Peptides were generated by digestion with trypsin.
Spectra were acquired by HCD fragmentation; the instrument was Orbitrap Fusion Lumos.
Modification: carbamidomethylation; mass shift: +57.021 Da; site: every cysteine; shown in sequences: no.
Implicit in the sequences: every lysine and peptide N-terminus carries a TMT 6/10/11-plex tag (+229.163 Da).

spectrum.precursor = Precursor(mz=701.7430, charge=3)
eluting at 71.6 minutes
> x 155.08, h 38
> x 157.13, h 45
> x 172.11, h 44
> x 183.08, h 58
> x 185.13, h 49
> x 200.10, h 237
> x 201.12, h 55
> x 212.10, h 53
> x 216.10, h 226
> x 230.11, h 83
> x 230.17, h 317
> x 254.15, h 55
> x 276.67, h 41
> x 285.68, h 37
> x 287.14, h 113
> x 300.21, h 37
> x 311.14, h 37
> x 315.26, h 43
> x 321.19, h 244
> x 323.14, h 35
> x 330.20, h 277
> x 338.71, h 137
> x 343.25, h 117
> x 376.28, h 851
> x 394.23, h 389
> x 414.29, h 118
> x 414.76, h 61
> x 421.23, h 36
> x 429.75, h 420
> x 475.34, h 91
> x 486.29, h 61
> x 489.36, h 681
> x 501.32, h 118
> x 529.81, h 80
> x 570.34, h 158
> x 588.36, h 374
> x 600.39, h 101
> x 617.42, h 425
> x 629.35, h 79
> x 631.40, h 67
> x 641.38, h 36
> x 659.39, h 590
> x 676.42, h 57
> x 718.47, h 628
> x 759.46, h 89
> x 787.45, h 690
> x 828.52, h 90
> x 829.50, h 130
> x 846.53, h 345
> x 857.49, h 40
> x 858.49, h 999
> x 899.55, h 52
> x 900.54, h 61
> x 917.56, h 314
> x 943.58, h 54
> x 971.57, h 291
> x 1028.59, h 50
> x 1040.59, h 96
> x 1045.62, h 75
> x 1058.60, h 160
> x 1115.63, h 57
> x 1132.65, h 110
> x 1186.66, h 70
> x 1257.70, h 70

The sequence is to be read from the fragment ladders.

Precursor m/z 701.7430 at 3+ works out to 2102.207 Da neutral mass.

y series read C-terminus first; origin at water plus a proton (19.018):
y1 376.28: +357.26 = K(+229.16)
y2 489.36: +113.08 = L/I
y3 617.42: +128.06 = Q
y4 718.47: +101.05 = T
y5 846.53: +128.06 = Q
y6 917.56: +71.03 = A
y7 1045.62: +128.06 = Q
y8 1132.65: +87.03 = S
From: last y ion; to: whole peptide (MH+); difference: 970.56 = a stretch that the mass alone does not identify

b fragments, read from the N-terminus, starting with one proton (1.007):
b1 343.25: +342.24 = L/I with the terminal +229.16
b2 414.29: +71.04 = A
b3 501.32: +87.03 = S
b4 588.36: +87.04 = S
b5 659.39: +71.03 = A
b6 787.45: +128.06 = Q
b7 858.49: +71.04 = A
b8 971.57: +113.08 = L/I
b9 1058.60: +87.03 = S
b10 1186.66: +128.06 = Q
b11 1257.70: +71.04 = A

The peptide LASSAQALSQAQTQLK is the match, with a theoretical mass of 2102.210 Da. The mass differences alone cannot distinguish L from I.

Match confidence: 99%
Peak assignments: 858.49 (b7); 376.28 (y1); 787.45 (b6); 489.36 (y2); 718.47 (y4); 659.39 (b5); 617.42 (y3); 588.36 (b4); 846.53 (y5); 230.17 (tag ion); 917.56 (y6); 971.57 (b8); 200.10 (int AQ); 216.10 (int SQ); 1058.60 (b9); 570.34 (b4-H2O); 829.50 (y5-NH3); 501.32 (b3); 414.29 (b2); 343.25 (b1); 287.14 (int SAQ); 1132.65 (y8); 600.39 (y3-NH3); 1040.59 (b9-H2O); 828.52 (y5-H2O); 759.46 (a6); 230.11 (int QT); 1045.62 (y7); 1257.70 (b11); 1186.66 (b10); 631.40 (a5); 414.76 (y5-H2O++); 900.54 (y6-NH3); 1115.63 (y8-NH3); 201.12 (int LS); 943.58 (a8); 212.10 (int QT-H2O); 899.55 (y6-H2O); 1028.59 (y7-NH3); 185.13 (int AL); 157.13 (int AL-CO); 172.11 (int AQ-CO); 315.26 (a1); 641.38 (b5-H2O)